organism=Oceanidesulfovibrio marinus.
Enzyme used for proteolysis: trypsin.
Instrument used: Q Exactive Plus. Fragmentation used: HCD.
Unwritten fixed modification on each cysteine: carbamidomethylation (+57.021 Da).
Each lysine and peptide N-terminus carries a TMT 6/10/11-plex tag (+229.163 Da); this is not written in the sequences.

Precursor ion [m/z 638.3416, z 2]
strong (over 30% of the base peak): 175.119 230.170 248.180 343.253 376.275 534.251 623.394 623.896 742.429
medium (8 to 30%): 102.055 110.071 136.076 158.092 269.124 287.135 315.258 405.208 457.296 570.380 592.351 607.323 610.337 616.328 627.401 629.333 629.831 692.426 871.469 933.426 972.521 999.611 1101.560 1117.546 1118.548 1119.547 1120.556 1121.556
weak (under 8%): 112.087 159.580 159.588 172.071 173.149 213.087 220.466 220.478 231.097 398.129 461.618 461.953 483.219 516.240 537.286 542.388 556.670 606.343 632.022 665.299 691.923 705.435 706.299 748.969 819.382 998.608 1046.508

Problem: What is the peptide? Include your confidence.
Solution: INLGDETER (confidence 0.99)

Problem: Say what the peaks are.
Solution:
102.06: immonium E
112.09: immonium R-NH3
158.09: y1-NH3
175.12: y1
230.17: whole tag
287.14: y2-NH3
315.26: a1
343.25: b1
405.21: y3
457.30: b2
516.24: y4-H2O
534.25: y4
542.39: a3
570.38: b3
627.40: b4
629.33: precursor-H2O++
629.83: precursor-NH3++
706.30: y6
742.43: b5
819.38: y7
871.47: b6
933.43: y8
972.52: b7
1101.56: b8

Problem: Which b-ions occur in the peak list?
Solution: b1, b2, b3, b4, b5, b6, b7 and b8.

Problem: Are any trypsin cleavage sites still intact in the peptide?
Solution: Missed cleavages: none.